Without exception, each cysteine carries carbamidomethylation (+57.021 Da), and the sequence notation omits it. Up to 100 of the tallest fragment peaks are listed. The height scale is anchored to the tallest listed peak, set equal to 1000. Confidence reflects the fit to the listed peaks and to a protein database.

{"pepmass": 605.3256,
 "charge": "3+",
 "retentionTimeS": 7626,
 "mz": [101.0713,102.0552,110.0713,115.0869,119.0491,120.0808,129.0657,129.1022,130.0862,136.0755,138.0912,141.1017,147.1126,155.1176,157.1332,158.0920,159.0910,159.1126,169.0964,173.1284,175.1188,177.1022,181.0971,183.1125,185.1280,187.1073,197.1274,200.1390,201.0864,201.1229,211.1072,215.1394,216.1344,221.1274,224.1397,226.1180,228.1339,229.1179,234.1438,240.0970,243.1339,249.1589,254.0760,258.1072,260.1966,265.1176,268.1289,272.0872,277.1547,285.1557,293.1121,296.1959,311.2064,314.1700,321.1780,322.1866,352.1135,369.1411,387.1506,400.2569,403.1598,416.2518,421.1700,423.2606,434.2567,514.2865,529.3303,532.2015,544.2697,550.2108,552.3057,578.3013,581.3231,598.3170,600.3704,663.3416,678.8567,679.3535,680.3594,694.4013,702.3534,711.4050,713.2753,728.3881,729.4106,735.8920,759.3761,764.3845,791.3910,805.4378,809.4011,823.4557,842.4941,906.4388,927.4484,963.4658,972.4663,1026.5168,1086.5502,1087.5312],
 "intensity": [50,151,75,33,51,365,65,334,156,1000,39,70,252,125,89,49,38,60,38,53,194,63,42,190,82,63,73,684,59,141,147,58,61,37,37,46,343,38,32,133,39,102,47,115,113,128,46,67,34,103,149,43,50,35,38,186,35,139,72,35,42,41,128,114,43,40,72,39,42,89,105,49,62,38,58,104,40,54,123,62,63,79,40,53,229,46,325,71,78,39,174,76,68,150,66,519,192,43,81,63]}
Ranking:
1) SKLSLAEIYEQEYIK [99%]
Calculated mass: 1812.9509 Da
Matched intensity: 37%
Bond coverage: 12 of 14
Species: Homo sapiens
Order taken from the database: S1-K2, L3-S4
Fragment ions:
m/z 147.1126: y1
m/z 260.1966: y2
m/z 423.2606: y3
m/z 552.3057: y4
m/z 680.3594: y5
m/z 809.4011: y6
m/z 972.4663: y7
m/z 216.1344: b2
m/z 416.2518: b4
m/z 529.3303: b5
m/z 600.3704: b6
m/z 729.4106: b7
m/z 842.4941: b8
m/z 129.1022: y1-H2O
m/z 130.0862: y1-NH3
m/z 663.3416: y5-NH3
m/z 791.3910: y6-H2O
m/z 311.2064: b3-H2O
m/z 711.4050: b7-H2O
m/z 314.1700: internal LAE
m/z 369.1411: internal EQE-H2O
m/z 387.1506: internal EQE
m/z 403.1598: internal YEQ-H2O
m/z 421.1700: internal YEQ
m/z 550.2108: internal YEQE
m/z 101.0713: Q immonium
m/z 102.0552: E immonium
m/z 136.0755: Y immonium

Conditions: The sample under study is from Homo sapiens. Experimental condition: strain: primary human umbilical vein endothelial cells (HUVEC); material: cells; extract: nuclear protein fraction; treatment: untreated control; method: Q Exactive, data-dependent label-free. Protease: trypsin. Fragmentation: HCD.